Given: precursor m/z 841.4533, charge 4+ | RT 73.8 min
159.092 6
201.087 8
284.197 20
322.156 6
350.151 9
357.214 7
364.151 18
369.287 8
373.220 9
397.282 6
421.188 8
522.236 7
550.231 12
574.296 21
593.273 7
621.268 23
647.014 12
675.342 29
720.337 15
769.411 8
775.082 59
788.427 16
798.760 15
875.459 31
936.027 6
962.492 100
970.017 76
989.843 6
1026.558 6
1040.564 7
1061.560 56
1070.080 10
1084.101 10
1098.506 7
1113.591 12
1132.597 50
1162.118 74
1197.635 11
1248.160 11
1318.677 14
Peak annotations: 284.197 (b3), 357.214 (internal LKD), 369.287 (a4), 373.220 (y3), 397.282 (b4), 647.014 (y17^3+), 769.411 (b7), 775.082 (y21^3+), 798.760 (y22^3+), 970.017 (y17^2+), 1026.558 (y18^2+), 1040.564 (b10), 1061.560 (y19-NH3^2+), 1070.080 (y19^2+), 1113.591 (y20^2+), 1162.118 (y21^2+), 1197.635 (y22^2+), 1248.160 (y23^2+)
Putative peptide: LGLIQEDVTAPSSLPIQDRPESSTVLKDTPR - fairly high, 90%
Calculated monoisotopic mass: 3361.7729 Da
Precursor mass error: +3.3 ppm
Neutral mass: 3361.784 Da
Residues whose order the peaks leave open: L1-L3, Q5-D7, P15-D28, T29-R31
Another precursor seems to contribute: AEYWAVSSLTGENVR (2+, m/z 841.41): 201.087 (b2), 364.151 (b3), 550.231 (b4), 574.296 (y5), 621.268 (b5), 675.342 (y6), 720.337 (b6), 788.427 (y7), 875.459 (y8), 962.492 (y9), 1132.597 (y11), 1318.677 (y12)

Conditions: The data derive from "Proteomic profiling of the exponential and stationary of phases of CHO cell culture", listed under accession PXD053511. Origin (species): Cricetulus griseus. Experimental condition: strain: CHO-K1GS (non-antibody producing); material: cell pellet; medium: CD FortiCHO with 4 mM L-glutamine; treatment: cycloheximide before harvest; dose: 100 µg/ml for 5 min; time: 96 h (exponential phase). The digestion used trypsin. The fragmentation method was HCD, and the measurements were made on Orbitrap Eclipse.